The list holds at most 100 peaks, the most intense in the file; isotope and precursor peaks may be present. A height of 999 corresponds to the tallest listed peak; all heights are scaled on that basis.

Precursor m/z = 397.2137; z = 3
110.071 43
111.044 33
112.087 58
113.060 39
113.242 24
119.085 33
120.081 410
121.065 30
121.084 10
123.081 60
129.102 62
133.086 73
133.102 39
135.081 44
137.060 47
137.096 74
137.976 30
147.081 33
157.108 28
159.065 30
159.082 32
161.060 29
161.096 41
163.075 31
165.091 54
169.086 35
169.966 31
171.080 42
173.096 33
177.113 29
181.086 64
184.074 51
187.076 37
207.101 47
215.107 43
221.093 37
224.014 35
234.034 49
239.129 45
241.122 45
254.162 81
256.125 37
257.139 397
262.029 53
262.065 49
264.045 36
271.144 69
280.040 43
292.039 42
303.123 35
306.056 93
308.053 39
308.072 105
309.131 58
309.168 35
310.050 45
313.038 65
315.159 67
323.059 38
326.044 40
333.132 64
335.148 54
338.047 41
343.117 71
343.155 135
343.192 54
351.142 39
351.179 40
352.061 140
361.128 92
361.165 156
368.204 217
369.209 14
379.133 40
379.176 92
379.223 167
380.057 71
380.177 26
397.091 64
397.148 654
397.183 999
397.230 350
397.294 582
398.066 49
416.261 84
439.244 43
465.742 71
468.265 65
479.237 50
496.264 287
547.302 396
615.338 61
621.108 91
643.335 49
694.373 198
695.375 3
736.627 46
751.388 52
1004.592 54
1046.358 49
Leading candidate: RPNAGFMRQL
Certainty: 0.99
Modified residues: none
Formula: C51H84N18O13S
Monoisotopic mass: 1188.6186 Da
Explained intensity: 25%
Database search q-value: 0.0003
Protein: Protein phosphatase Slingshot homolog 1 (SSH1, Q8WYL5)
Species: Homo sapiens
Matched peaks:
mz,ion
112.09,immonium R-NH3
120.08,immonium F
121.08,immonium F isotope
254.16,b2
351.18,b3-NH3
368.20,b3
369.21,b3 isotope
379.18,b7-NH3 2+
416.26,y3
439.24,b4
465.74,b8 2+
468.27,a5
479.24,b5-NH3
496.26,b5
547.30,y4
615.34,a6
643.34,b6
694.37,y5
695.38,y5 isotope
751.39,y6

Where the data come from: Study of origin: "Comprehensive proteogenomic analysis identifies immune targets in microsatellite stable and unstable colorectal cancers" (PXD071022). The sample derives from Homo sapiens. Experimental condition: material: primary tumor tissue (colon); clinical group: colorectal adenocarcinoma; extract: HLA class I peptides (W6/32 immunoprecipitation). No enzymatic digestion preceded the measurement of these peptides. What were the spectra measured on? Orbitrap Ascend.